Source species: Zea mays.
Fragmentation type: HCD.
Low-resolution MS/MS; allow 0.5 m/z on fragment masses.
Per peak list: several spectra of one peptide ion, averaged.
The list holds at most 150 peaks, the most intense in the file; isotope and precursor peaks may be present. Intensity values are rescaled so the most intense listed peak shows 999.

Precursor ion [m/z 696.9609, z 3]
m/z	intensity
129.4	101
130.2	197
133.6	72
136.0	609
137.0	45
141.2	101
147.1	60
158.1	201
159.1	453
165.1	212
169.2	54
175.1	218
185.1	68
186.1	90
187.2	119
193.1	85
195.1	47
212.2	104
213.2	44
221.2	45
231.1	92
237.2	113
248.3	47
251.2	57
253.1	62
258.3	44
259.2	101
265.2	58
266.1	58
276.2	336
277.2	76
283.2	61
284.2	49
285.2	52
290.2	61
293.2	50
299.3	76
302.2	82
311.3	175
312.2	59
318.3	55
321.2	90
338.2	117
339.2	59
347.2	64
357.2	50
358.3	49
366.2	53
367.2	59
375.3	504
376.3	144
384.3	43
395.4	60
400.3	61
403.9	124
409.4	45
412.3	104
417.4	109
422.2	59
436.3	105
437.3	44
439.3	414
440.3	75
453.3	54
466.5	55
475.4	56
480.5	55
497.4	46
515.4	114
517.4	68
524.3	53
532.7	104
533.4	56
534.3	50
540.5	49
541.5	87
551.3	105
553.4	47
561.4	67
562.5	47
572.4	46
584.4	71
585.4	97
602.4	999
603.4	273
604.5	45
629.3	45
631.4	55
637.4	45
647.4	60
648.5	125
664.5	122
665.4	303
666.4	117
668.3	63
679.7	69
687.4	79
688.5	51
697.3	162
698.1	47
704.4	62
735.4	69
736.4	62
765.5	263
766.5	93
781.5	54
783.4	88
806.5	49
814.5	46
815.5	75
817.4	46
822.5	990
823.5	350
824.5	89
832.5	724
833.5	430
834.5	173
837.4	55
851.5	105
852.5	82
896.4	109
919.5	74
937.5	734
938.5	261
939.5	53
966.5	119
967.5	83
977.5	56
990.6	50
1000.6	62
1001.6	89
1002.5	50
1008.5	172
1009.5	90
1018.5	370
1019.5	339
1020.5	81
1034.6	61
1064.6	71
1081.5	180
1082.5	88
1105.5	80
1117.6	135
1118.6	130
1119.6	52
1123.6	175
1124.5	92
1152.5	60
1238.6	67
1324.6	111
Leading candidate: NALHDNWDDADGYYTYR
Conf.: near certain, 99%
Calculated mass: 2087.8609 Da
Share of listed intensity explained: 47%
Bonds covered: 15 of 16
Residues whose order the peaks leave open: N1-A2
What each peak is: {"136.0": "imm. Y", "158.1": "a(2)+ or y(1)-NH3+", "159.1": "imm. W", "169.2": "b(2)-NH3+", "175.1": "y(1)+", "186.1": "b(2)+", "276.2": "b(5)++", "299.3": "b(3)+", "321.2": "y(2)-NH3+", "338.2": "y(2)+", "436.3": "b(4)+", "439.3": "y(3)+", "440.3": "y(3)+ iso1", "533.4": "b(5)-H2O+", "541.5": "b(9)++", "551.3": "b(5)+", "584.4": "y(4)-H2O+", "585.4": "y(4)-NH3+", "602.4": "y(4)+", "603.4": "y(4)+ iso1", "665.4": "b(6)+", "666.4": "b(6)+ iso1", "765.5": "y(5)+", "766.5": "y(5)+ iso1", "822.5": "y(6)+", "823.5": "y(6)+ iso1", "851.5": "b(7)+", "919.5": "y(7)-H2O+", "937.5": "y(7)+", "938.5": "y(7)+ iso1", "966.5": "b(8)+", "967.5": "b(8)+ iso1", "1008.5": "y(8)+", "1009.5": "y(8)+ iso1", "1081.5": "b(9)+", "1082.5": "b(9)+ iso1", "1123.6": "y(9)+", "1124.5": "y(9)+ iso1", "1152.5": "b(10)+", "1238.6": "y(10)+", "1324.6": "b(12)+"}